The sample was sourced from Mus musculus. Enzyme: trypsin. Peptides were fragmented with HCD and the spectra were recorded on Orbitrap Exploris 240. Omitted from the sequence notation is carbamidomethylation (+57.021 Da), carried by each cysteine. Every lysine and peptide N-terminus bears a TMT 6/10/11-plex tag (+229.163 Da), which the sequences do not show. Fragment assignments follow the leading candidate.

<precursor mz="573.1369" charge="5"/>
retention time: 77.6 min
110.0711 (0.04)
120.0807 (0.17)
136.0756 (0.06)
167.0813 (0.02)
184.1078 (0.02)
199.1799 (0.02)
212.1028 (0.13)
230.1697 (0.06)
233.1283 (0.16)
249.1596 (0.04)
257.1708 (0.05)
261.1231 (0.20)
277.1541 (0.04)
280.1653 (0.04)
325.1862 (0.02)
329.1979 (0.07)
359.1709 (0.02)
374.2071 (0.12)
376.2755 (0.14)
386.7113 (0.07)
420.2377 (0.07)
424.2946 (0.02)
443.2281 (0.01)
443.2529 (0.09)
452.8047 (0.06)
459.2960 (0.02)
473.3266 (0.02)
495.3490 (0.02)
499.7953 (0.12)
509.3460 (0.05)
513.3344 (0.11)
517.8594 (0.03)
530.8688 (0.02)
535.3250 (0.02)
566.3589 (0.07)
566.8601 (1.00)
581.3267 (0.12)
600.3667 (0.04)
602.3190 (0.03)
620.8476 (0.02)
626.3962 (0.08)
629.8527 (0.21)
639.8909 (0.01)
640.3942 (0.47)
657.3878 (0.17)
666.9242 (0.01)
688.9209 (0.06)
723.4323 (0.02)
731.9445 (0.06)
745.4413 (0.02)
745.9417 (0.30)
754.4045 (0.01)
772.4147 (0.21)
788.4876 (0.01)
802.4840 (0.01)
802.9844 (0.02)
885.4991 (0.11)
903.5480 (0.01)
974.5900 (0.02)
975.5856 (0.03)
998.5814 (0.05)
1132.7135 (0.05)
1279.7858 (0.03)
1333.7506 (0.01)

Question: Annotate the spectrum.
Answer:
  110.07 immonium H
  120.08 immonium F
  136.08 immonium Y
  184.11 int PN-CO
  212.10 int PN
  230.17 intact tag
  233.13 int PY-CO
  249.16 int YL-CO
  257.17 y2^2
  261.12 int PY
  277.15 int YL
  325.19 int PNL
  329.20 y4^2
  359.17 int FPN
  374.21 int LPY
  376.28 y1
  386.71 y5^2
  420.24 y9^3
  424.29 b3^2
  443.25 y6^2
  452.80 b4^2
  499.80 y7^2
  509.35 b5^2
  513.33 y2
  566.86 b6^2
  581.33 y8^2
  600.37 y3
  602.32 int PYLID
  620.85 y9-H2O^2
  629.85 y9^2
  640.39 b7^2
  657.39 y4
  688.92 b8^2
  745.94 b9^2
  754.40 y5-H2O
  772.41 y5
  802.48 b10^2
  802.98 b10^2+i
  885.50 y6
  998.58 y7
  1132.71 b6
  1279.79 b7

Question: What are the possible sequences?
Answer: FKLGLDFPNLPYLIDGSHK (almost certain, 99%)

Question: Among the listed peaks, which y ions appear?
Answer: y1, y2, y3, y4, y5, y6, y7, y8 and y9.

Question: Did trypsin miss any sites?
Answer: Yes, 1: after K2.

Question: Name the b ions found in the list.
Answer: b3, b4, b5, b6, b7, b8, b9 and b10.

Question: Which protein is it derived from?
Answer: Glutathione S-transferase Mu 4 (Gstm4, Q8R5I6), residues 51 to 69; it is shared, with other genes numbering 4.